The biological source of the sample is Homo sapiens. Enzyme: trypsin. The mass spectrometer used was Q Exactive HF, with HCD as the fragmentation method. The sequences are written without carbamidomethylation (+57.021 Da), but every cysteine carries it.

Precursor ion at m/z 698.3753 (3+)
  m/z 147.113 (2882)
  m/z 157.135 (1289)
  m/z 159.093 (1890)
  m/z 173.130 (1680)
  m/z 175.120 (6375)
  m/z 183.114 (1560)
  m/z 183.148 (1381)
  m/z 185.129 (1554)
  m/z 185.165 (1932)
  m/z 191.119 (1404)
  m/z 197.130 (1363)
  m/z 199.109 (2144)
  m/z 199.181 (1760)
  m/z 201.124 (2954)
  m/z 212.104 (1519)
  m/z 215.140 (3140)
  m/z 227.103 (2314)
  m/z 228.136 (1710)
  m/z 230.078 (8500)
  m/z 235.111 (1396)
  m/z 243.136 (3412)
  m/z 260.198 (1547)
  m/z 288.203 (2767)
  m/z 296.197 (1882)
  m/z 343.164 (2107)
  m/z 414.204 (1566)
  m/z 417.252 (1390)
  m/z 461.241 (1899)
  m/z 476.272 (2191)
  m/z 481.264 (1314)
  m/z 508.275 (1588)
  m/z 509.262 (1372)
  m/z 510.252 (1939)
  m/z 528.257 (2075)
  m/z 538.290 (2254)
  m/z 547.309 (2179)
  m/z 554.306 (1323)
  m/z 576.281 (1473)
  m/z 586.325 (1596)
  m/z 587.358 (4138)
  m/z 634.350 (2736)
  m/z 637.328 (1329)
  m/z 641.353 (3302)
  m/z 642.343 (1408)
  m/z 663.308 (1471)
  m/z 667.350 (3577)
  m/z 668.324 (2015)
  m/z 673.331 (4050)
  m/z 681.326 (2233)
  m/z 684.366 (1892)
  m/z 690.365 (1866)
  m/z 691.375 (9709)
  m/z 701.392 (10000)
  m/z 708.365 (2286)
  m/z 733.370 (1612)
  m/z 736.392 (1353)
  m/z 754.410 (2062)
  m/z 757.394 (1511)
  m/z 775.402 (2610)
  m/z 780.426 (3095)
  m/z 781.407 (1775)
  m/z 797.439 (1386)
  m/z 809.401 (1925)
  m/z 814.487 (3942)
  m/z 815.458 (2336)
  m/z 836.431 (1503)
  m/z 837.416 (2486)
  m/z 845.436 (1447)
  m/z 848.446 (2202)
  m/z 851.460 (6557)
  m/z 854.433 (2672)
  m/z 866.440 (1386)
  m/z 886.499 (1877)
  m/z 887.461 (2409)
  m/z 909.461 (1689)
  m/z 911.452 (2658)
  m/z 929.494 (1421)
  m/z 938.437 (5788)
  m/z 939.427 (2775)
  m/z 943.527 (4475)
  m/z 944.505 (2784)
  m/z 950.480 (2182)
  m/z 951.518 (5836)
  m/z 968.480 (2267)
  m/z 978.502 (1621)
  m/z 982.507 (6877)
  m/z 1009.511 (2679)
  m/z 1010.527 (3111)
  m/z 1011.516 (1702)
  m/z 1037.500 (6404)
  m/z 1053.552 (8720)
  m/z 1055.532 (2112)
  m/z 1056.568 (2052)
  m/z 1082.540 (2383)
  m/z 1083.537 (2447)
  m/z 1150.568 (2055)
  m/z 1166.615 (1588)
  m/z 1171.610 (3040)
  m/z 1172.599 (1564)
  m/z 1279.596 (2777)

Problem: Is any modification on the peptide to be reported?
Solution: The answer is no.

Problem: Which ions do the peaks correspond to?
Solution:
175.12	y1
288.20	y2
417.25	y3
587.36	y5
701.39	y6
814.49	y7
943.53	y8
637.33	b6
938.44	b9
1037.50	b10
1150.57	b11
1279.60	b12
684.37	y6-NH3
797.44	y7-NH3
634.35	y11-NH3²⁺
691.38	y12-H2O²⁺
909.46	y16-H2O²⁺
510.25	b10-H2O²⁺
414.20	EING internal

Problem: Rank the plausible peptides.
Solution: SGLLHEGDEVLEINGIEIR
Reliability: near certain